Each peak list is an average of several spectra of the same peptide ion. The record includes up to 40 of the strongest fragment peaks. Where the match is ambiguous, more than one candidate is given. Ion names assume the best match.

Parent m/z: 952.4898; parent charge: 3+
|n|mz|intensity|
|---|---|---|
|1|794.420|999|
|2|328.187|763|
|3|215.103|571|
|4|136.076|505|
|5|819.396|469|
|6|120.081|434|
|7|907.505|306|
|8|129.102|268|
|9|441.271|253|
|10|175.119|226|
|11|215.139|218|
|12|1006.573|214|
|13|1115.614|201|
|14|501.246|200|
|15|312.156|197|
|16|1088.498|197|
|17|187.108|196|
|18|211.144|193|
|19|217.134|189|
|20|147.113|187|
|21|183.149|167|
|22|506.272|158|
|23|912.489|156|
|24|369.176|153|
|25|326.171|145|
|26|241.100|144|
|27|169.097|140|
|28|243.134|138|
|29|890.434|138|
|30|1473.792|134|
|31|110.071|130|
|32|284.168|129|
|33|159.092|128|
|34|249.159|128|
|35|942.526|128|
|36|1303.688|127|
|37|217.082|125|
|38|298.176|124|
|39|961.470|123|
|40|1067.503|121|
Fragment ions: {"Imm-F": 120.081, "y1-H2O": 129.102, "Imm-Y": 136.076, "y1": 147.113, "b2": 217.082, "b3-H2O": 312.156, "b4-H2O": 369.176, "int PAFNA": 501.246, "y7": 794.420, "y8": 907.505, "b9": 912.489, "y9": 1006.573}
ID: N[Deamidated]TIGVGVNRPGC[Carbamidomethyl]FAEYLVIPAFNAFK (0.90)
Mods: deamidation on N1 and carbamidomethylation on C12; Formula: C132H199N33O36S; Calculated mass: 2854.4476 Da; Bonds covered: 6 of 25; Order taken from the database: N1-T2, I3-R9, P10-L17, P20-F25

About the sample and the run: Sample from Escherichia coli. Fragmentation method: HCD.